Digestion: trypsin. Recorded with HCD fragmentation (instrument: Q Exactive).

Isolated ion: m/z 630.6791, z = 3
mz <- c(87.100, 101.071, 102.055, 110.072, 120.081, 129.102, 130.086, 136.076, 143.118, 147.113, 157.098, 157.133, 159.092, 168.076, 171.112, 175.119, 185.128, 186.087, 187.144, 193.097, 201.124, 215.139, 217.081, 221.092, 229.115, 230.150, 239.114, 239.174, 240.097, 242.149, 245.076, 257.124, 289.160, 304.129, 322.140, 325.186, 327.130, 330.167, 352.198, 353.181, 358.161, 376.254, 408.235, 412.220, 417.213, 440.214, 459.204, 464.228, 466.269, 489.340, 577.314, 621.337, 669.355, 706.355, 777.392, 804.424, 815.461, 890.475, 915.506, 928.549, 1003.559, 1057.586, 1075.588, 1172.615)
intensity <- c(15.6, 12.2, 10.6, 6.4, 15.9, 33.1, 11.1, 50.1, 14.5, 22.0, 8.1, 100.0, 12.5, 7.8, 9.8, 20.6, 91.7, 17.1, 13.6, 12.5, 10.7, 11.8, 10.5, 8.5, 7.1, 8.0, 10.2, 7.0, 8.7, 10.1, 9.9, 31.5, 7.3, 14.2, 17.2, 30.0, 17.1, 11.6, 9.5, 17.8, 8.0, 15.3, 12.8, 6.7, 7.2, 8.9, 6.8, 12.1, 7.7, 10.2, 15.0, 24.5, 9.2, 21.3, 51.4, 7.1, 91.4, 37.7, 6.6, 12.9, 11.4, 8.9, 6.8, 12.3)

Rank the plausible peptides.
- LAVGYTLDEIPNDITKK	99%

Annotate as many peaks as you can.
{"147.113": "y1+", "376.254": "y3+", "489.340": "y4+", "815.461": "y7+", "408.235": "y7++", "928.549": "y8+", "1057.586": "y9+", "185.128": "b2+", "1172.615": "b11+", "129.102": "y1-H2O+", "130.086": "y1-NH3+", "157.133": "a2+", "304.129": "internal GYT-H2O", "322.140": "internal GYT", "325.186": "internal IPN", "327.130": "internal PND", "330.167": "internal TLD", "358.161": "internal LDE", "440.214": "internal IPND", "669.355": "internal PNDITK", "102.055": "imm E", "136.076": "imm Y"}